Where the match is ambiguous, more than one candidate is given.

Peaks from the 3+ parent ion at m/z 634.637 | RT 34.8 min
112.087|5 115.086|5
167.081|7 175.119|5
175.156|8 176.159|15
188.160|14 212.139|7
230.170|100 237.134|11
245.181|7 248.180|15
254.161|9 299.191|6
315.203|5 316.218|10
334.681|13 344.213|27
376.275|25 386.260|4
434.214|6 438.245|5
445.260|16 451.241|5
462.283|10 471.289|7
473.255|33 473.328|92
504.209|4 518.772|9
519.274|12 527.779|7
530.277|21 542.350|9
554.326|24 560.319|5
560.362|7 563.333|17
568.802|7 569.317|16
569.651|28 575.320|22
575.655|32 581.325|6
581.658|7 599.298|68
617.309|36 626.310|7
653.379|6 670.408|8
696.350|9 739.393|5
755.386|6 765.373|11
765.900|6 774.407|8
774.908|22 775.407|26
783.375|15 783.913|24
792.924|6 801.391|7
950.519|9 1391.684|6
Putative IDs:
1) [+229.1629]-NEGSPS[+79.9663]PRQS[+79.9663]PK[+229.1629] [45%]
2) [+229.1629]-NEGS[+79.9663]PSPRQS[+79.9663]PK[+229.1629] [40%]
3) [+229.1629]-NEGS[+79.9663]PS[+79.9663]PRQSPK[+229.1629] [10%]
Protein: Zinc finger CCCH domain-containing protein 13 (ZC3H13, Q5T200); Precursor neutral mass: 1900.889 Da
Annotation, assuming the first: 112.087 [Imm-R-NH3], 230.170 [whole tag], 316.218 [a1], 344.213 [b1], 376.275 [y1], 445.260 [a2], 462.283 [y6-H3PO4²⁺], 473.255 [b2], 473.328 [y2], 518.772 [b8-H3PO4²⁺], 530.277 [b3], 542.350 [y3-H3PO4], 599.298 [b4-H2O], 617.309 [b4], 670.408 [y4-H3PO4], 696.350 [b5-H2O]

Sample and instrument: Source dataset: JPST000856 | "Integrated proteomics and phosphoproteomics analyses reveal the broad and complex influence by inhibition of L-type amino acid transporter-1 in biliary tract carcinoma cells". The sample originates from Homo sapiens. Experimental condition: strain: KKU-100; material: biliary tract cancer cells; extract: IMAC phosphopeptide enrichment. Protease used: trypsin. Spectra were acquired on Q Exactive.